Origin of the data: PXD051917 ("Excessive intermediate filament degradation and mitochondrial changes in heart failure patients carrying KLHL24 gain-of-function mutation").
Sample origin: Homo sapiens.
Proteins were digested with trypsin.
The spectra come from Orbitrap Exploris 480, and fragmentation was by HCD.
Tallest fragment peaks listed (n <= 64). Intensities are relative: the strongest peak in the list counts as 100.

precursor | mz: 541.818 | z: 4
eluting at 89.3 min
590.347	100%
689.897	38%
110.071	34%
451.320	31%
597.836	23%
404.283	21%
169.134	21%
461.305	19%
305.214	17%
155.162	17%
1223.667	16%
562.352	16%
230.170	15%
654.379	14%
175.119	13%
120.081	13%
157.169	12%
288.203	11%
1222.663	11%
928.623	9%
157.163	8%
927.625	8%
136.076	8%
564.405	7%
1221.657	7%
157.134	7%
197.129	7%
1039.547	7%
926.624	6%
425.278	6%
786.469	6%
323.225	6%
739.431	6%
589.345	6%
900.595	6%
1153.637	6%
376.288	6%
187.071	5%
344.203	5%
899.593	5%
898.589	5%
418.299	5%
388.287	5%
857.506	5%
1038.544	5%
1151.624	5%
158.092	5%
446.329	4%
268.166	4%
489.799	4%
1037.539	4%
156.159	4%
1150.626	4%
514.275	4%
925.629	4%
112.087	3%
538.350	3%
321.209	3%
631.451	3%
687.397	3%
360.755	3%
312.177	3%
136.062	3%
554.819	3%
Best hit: (tmtpro)-VGEPVALSEEERLK(tmtpro) - 99%
PTMs: a TMTpro tag on the N-terminus and a TMTpro tag on K14 | Formula: C83[13C]14H164N20[15N]4O30 | Bond coverage: 12 of 13 | Species: Homo sapiens | Residues whose order the peaks leave open: S8-E9
Fragment assignments:
112.087  immonium R-NH3
169.134  internal-PV-CO
187.071  internal-GE
197.129  internal-PV
268.166  internal-PVA
305.214  whole tag
360.755  y3 2+
376.288  a1
404.283  b1
425.278  y4 2+
451.320  y1
461.305  b2
489.799  y5 2+
562.352  a3
564.405  y2
590.347  b3
597.836  y7 2+
654.379  y8 2+
687.397  b4
689.897  y9 2+
739.431  y10 2+
786.469  b5
857.506  b6